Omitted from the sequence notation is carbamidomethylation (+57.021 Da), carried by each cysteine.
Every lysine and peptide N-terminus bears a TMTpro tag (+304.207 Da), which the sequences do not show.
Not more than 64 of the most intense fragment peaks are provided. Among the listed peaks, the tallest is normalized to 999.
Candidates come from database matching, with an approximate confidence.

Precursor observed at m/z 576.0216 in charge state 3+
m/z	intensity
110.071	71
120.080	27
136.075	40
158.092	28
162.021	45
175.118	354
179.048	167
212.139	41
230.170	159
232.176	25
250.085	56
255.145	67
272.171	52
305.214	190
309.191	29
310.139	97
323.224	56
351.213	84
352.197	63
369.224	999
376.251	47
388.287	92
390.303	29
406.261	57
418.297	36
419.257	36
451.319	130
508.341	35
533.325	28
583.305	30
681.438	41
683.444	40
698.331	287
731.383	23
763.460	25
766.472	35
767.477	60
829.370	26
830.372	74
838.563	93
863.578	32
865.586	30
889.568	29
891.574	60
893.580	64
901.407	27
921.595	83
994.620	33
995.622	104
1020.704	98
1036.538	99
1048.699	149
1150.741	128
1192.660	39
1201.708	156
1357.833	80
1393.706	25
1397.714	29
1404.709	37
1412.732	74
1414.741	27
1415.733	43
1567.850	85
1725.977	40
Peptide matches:
1. TKPLPPDPPR (confidence 99%)
Mods: only the fixed ones | Formula: C67[13C]14H134N16[15N]4O20 | Calculated mass: 1725.0434 Da | Bonds covered: 6 of 9 | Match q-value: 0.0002 | Species: Mus musculus | Stretches of unproven order: P3-L4, P5-D7
Annotation: y1+ 175.12, y2+ 272.17, y3+ 369.22, b1+ 406.26, b2+ 838.56, b4+ 1048.70, b7+ 1357.83, y1-NH3+ 158.09, y2-NH3+ 255.15, y3-H2O+ 351.21, y3-NH3+ 352.20, a4+ 1020.70, internal PPD 310.14, whole tag 305.21

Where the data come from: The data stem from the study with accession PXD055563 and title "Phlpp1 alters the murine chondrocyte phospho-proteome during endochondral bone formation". The sample derives from Mus musculus. Sample details: material: chondrocytes; extract: total protein (unenriched); fraction: 11. The enzyme used for digestion was trypsin. MS/MS acquired on Orbitrap Fusion Lumos.